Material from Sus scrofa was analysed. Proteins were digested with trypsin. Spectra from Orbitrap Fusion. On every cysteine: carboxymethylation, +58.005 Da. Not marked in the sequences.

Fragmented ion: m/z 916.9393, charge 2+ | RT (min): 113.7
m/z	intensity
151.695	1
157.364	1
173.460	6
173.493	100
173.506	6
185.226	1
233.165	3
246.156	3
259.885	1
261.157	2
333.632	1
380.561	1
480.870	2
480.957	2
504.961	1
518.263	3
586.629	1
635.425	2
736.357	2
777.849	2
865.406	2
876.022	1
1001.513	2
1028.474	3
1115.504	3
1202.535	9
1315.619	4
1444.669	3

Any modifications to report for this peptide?
Negative.

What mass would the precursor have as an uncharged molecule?
1831.864 Da [(m/z − 1.00728) × 2].

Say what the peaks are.
246.156 y2 +AR
736.357 y6
865.406 y7 +E
1028.474 y8 +Y
1115.504 y9 +S
1202.535 y10 +S
1315.619 y11 +L
1444.669 y12 +E
261.157 b2 +IF
518.263 b4 +QE
777.849 y13-H2O²⁺
233.165 a2

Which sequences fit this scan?
IFQELSSYEDFLDAR, firm